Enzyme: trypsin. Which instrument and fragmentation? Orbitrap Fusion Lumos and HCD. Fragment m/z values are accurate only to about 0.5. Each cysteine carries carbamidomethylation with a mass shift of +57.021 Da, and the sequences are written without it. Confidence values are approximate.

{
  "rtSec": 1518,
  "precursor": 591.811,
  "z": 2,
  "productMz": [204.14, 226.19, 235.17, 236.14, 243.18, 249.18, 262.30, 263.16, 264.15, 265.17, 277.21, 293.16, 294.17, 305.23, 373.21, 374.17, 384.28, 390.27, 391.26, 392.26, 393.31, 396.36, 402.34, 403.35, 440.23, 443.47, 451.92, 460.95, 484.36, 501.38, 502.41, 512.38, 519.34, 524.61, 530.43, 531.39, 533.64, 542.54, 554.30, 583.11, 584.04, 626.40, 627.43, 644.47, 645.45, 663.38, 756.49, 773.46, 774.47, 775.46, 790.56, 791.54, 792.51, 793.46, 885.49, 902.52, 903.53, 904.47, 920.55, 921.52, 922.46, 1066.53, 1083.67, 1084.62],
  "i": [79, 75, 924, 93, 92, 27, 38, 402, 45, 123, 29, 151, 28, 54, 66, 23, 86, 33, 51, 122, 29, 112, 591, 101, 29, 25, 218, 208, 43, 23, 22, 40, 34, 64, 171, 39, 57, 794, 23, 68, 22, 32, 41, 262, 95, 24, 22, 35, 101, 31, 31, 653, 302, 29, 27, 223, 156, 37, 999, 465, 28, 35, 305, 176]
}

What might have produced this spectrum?
VYEFNKPTGK, probability 0.99

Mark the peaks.
920.55 y8, 235.17 a2, 542.54 y9++, 791.54 y7, 402.34 y4, 921.52 y8 iso1, 263.16 b2, 1083.67 y9, 792.51 y7 iso1, 644.47 y6, 902.52 y8-H2O, 451.92 y8-H2O++, 460.95 y8++, 1084.62 y9 iso1, 530.43 y5, 392.26 b3, 396.36 y7++, 403.35 y4 iso1, 774.47 y7-NH3, 645.45 y6 iso1, 384.28 y4-H2O, 204.14 y2, 305.23 y3, 627.43 y6-NH3, 512.38 y5-H2O, 531.39 y5 iso1, 773.46 y7-H2O, 1066.53 y9-NH3, 626.40 y6-H2O, 775.46 y7-NH3 iso1, 393.31 b3 iso1

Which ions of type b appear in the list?
b2 and b3.

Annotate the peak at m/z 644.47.
You are looking at y6 at m/z 644.47, which corresponds to the last 6 residues (NKPTGK), charge 1+.